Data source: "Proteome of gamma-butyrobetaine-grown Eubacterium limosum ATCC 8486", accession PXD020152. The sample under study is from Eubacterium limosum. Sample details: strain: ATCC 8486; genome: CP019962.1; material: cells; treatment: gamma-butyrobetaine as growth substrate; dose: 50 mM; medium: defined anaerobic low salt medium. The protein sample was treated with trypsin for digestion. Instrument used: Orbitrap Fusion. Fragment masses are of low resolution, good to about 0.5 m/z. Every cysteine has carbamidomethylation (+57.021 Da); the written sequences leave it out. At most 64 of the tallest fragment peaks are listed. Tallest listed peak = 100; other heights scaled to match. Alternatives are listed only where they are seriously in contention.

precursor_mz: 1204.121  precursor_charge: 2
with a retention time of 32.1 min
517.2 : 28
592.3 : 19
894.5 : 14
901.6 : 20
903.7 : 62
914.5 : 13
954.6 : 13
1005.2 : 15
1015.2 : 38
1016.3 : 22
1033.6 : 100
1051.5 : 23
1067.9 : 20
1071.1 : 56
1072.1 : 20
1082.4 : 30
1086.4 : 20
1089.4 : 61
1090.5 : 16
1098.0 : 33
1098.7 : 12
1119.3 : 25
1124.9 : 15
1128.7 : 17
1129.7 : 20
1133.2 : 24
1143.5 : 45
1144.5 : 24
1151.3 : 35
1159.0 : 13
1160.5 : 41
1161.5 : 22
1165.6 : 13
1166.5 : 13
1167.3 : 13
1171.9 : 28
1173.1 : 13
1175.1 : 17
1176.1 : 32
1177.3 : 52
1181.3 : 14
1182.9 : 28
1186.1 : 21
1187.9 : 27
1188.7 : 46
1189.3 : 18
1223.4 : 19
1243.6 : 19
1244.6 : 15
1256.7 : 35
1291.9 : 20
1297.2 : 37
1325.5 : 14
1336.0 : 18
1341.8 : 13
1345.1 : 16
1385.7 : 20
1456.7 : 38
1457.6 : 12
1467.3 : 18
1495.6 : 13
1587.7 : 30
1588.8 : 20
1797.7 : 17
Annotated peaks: 517.2: y4, 592.3: b6-H2O, 1005.2: y20^2, 1033.6: y21^2, 1086.4: y11, 1098.0: y22^2, 1143.5: y12, 1144.5: y12 isotope, 1256.7: y13, 1385.7: y14, 1456.7: y15, 1457.6: y15 isotope, 1587.7: y16, 1588.8: y16 isotope
Top candidate: IVEGPNPLMAELGAGGPATDVDKR (prob. 0.99)
PTMs: none | Chemical formula: C103H171N29O35S | Theoretical neutral mass: 2406.2213 Da | Intensity explained: 27% | Cleavages seen: 10 of 23 | Residues the ladder does not order: I1-V2, P5-L8, A14-D20, V21-R24